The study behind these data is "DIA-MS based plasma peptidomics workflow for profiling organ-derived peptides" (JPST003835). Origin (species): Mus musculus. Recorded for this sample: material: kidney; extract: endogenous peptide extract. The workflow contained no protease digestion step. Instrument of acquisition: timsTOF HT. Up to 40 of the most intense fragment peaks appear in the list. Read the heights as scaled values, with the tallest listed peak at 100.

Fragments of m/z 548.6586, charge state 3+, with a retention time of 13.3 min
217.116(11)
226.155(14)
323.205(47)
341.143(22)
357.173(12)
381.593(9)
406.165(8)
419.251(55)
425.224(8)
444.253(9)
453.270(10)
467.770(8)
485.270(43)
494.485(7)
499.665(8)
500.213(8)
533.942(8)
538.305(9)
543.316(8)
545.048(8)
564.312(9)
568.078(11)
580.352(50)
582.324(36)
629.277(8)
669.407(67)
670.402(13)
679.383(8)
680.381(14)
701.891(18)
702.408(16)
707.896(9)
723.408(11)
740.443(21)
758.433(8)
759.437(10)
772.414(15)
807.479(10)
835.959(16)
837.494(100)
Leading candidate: KINEPPKPAPRQGVL
Confidence in the match: 99%
Other candidates: none found
Formula: C74H126N22O20
Theoretical neutral mass: 1642.9519 Da
Precursor error: +1.3 ppm
Share of listed intensity explained: 70%
Bonds covered: 8 of 14
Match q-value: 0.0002
From protein: Disabled homolog 2 (Dab2, P98078)
Protein's organism: Mus musculus
Observed mass: 1642.954 Da
Assigned peaks: 226.155 internal-PK, 323.205 internal-PPK, 341.143 internal-NEP, 419.251 y(8)++, 444.253 b(8)-NH3++, 485.270 b(4), 564.312 b(5)-H2O, 580.352 y(11)++, 582.324 b(5), 669.407 y(6), 679.383 b(6), 701.891 y(13)++, 723.408 y(7)-NH3, 740.443 y(7), 758.433 y(14)++, 807.479 b(7), 837.494 y(8)